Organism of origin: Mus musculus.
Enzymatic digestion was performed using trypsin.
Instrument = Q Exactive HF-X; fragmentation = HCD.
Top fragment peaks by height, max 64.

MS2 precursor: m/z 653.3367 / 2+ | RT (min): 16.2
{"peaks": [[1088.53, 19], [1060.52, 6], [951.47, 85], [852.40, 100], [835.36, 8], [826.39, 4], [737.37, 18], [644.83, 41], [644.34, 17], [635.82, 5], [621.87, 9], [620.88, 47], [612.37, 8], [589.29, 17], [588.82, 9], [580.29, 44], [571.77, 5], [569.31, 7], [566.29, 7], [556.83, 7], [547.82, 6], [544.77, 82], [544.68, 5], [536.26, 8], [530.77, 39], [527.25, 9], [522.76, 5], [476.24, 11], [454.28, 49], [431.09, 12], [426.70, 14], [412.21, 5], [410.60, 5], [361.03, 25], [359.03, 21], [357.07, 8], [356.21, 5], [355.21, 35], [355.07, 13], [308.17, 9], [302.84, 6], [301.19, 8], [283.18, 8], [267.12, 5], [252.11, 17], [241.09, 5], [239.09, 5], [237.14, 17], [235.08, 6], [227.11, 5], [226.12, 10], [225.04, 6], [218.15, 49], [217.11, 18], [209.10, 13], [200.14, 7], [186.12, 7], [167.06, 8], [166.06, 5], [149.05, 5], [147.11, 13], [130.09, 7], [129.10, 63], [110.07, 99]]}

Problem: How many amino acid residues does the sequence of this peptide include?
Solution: It contains 11 residues.

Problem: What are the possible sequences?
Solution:
- NHIRTDDVHAK | 0.99

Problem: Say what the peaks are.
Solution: 147.11 (y(1)), 218.15 (y(2)), 355.21 (y(3)), 454.28 (y(4)), 569.31 (y(5)), 252.11 (b(2)), 737.37 (b(6)), 852.40 (b(7)), 426.70 (b(7)++), 951.47 (b(8)), 476.24 (b(8)++), 1088.53 (b(9)), 544.77 (b(9)++), 580.29 (b(10)++), 129.10 (y(1)-H2O), 130.09 (y(1)-NH3), 200.14 (y(2)-H2O), 235.08 (b(2)-NH3), 536.26 (b(9)-NH3++), 571.77 (b(10)-NH3++), 1060.52 (a(9)), 644.83 (precursor-NH3++), 209.10 (HA internal), 237.14 (VH internal), 308.17 (VHA internal), 110.07 (imm(H))

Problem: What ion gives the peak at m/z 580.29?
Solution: That peak, m/z 580.29, is b(10)++: the first 10 residues (NHIRTDDVHA), charge 2+.

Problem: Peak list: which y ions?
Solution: y1, y2, y3, y4 and y5.

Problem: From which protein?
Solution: ATP-dependent RNA helicase DDX1 (Ddx1, Q91VR5), residues 462 to 472.